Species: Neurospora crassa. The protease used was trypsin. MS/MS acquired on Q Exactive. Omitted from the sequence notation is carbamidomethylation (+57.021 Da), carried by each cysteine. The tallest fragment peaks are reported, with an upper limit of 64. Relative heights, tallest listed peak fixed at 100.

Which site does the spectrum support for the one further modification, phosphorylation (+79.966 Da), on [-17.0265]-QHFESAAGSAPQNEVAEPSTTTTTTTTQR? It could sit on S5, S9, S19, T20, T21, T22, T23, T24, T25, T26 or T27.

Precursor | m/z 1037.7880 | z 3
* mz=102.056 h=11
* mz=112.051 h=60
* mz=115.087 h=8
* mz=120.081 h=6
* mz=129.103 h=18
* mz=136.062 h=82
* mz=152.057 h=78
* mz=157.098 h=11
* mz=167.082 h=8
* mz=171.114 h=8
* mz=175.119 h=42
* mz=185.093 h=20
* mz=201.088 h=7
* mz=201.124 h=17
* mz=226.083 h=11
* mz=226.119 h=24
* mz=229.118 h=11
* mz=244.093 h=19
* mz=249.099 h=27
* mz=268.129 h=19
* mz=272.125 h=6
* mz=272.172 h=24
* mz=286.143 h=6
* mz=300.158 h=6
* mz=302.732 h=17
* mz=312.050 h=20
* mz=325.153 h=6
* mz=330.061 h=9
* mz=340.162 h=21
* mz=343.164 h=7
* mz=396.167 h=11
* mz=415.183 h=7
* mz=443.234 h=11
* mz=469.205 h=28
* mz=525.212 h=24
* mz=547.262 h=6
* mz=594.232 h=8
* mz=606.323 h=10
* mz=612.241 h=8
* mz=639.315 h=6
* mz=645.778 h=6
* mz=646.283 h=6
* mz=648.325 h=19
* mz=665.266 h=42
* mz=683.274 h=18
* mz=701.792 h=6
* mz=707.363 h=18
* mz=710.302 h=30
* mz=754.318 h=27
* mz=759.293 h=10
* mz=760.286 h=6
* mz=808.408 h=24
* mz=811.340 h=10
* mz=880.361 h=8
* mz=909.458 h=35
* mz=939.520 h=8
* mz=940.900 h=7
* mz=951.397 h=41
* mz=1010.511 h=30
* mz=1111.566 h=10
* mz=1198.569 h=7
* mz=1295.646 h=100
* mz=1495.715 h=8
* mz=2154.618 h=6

b_6 at 683.274, b_7 at 754.318 and b_8 at 811.340: consistent with S9, not with S5. A modification at S9 accounts for y_12 2+ at 648.325, b_14 2+ at 759.293 and y_12 at 1295.646, whereas one at S19 does not. It is S9, and not T20, that fits y_12 2+ at 648.325, y_10 at 1111.566 and y_12 at 1295.646. It is on S9, making the peptide [-17.0265]-QHFESAAGS[+79.9663]APQNEVAEPSTTTTTTTTQR.

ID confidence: 99%
Peak annotations: y_12 1295.646; b_6-H2O 665.266; y_1 175.119; b_10-H3PO4 951.397; y_8 909.458; b_14-H3PO4 2+ 710.302; y_9 1010.511; internal PQNE 469.205; b_2 249.099; b_7 754.318; b_4 525.212; y_7 808.408; internal PQ 226.119; internal PQN 340.162; internal PS 185.093; y_12 2+ 648.325; internal NE 244.093; y_6 707.363; b_6 683.274; internal EV-CO 201.124; imm. E 102.056; b_3 396.167; internal NE-H2O 226.083; internal EV 229.118; internal PS-CO 157.098; b_8 811.340; y_10 1111.566; b_14 2+ 759.293; y_5 606.323; internal PS-H2O 167.082; b_5-H2O 594.232; internal VA 171.114; y_14 1495.715; b_5 612.241; b_9-H3PO4 880.361; internal EPST 415.183; y_11 1198.569; internal NEV 343.164; internal AE 201.088; internal NEV-H2O 325.153; b_13-H3PO4 2+ M+1 646.283; internal EVA 300.158; b_13-H3PO4 2+ 645.778; imm. F 120.081; y_12-H2O 2+ 639.315